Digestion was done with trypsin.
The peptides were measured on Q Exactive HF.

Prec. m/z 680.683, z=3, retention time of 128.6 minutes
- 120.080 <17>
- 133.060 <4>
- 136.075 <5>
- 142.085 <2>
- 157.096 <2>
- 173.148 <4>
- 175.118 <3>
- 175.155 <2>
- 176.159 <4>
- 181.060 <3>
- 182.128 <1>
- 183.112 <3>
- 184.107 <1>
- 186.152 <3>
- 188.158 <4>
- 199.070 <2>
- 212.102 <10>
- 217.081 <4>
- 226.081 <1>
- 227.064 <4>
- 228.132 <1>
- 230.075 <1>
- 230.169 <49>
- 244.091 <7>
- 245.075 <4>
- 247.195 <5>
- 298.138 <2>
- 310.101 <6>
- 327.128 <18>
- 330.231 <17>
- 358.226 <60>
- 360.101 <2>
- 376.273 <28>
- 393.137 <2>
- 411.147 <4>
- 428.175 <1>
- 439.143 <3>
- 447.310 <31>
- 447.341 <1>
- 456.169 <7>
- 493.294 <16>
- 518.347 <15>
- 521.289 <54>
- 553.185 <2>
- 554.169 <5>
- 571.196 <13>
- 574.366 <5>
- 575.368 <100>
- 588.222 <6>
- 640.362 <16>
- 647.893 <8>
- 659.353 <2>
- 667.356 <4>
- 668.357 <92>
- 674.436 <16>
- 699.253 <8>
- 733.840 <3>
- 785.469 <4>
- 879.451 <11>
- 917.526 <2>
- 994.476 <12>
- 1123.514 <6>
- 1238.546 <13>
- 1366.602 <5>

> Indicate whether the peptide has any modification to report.
Yes, the peptide is modified: a TMT 6/10/11-plex tag on the N-terminus and a TMT 6/10/11-plex tag on K14.

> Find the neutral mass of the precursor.
Taking the proton mass 1.00728 off the m/z and then multiplying by 3 gives 2039.027 Da.

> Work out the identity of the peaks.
{"120.080": "imm. F", "136.075": "imm. Y", "157.096": "internal VG", "184.107": "internal PN-CO", "212.102": "internal PN", "217.081": "internal DE-CO", "227.064": "internal DE-H2O", "228.132": "internal QV", "230.075": "internal ND", "230.169": "intact tag", "244.091": "internal DQ", "245.075": "internal DE", "327.128": "internal PND", "330.231": "a1", "358.226": "b1", "360.101": "internal DED", "376.273": "y1", "447.310": "y2", "456.169": "internal PNDE", "493.294": "a2", "518.347": "y3", "521.289": "b2", "571.196": "internal PNDED", "575.368": "y4", "640.362": "a3", "668.357": "b3", "674.436": "y5", "699.253": "internal PNDEDQ", "785.469": "y6-NH3", "879.451": "b5", "917.526": "y7", "994.476": "b6", "1123.514": "b7", "1238.546": "b8", "1366.602": "b9"}

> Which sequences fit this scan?
(tmt)-QYFPNDEDQVGAAK(tmt)
Assignment confidence: 99%
Next best: n/a